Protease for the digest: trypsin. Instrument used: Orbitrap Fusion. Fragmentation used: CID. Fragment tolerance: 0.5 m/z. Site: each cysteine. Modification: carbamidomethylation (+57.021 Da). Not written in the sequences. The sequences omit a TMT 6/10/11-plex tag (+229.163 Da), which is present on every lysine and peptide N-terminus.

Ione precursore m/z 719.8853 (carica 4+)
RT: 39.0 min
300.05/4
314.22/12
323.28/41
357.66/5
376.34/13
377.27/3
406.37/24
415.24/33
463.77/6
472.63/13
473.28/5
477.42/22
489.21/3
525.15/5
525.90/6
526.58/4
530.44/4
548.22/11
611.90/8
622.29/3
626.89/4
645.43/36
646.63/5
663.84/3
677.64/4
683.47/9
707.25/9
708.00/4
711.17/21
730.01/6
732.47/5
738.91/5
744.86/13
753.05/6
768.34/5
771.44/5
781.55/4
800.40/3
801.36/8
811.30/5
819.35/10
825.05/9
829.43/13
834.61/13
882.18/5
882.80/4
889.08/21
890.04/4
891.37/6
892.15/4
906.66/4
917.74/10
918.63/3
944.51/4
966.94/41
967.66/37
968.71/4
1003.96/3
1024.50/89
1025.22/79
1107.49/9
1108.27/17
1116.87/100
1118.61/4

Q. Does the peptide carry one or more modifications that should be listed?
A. No, none to report.

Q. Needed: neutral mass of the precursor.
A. It comes to 2875.512 Da, via (m/z − 1.00728) × 4.

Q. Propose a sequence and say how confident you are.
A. ASLEEIENHPWLQGVDPSPATK (confidence 99%)

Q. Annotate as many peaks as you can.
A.
- 1116.87: b18^2
- 1024.50: b16^2
- 966.94: b15^2
- 323.28: y4^2
- 645.43: y4
- 415.24: y6^2
- 477.42: y2
- 889.08: b13^2
- 376.34: y1
- 829.43: y6
- 548.22: y3
- 917.74: b14^2
- 825.05: b12^2
- 1107.49: b18-18^2
- 646.63: y4 isotope
- 732.47: y5
- 626.89: b9^2
- 530.44: y3-18
- 944.51: y7
- 377.27: y1 isotope

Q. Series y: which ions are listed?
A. y1, y2, y3, y4, y5, y6 and y7.

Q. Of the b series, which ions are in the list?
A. b9, b12, b13, b14, b15, b16 and b18.